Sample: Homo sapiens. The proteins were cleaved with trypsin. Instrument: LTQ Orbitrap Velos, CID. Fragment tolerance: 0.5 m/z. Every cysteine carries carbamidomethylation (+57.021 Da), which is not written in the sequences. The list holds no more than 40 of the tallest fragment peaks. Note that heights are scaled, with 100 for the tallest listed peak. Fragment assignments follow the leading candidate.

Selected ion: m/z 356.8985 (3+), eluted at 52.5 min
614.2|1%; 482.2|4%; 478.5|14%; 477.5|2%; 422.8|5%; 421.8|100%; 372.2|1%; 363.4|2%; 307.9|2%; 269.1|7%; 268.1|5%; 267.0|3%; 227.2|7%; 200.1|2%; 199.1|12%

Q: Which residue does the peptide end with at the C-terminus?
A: Arginine, R.

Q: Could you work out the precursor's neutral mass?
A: The neutral mass is 1067.674 Da, from (m/z − 1.00728) × 3.

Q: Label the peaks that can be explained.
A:
199.1  a2
227.2  b2
307.9  y5(2+)
421.8  y7(2+)
478.5  y8(2+)
482.2  y4

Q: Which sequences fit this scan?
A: IIVEK[+4.0251]PFGR[+6.0201]
Assignment confidence: very high

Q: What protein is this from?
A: Glucose-6-phosphate 1-dehydrogenase (G6PD, P11413), residues 167 to 175.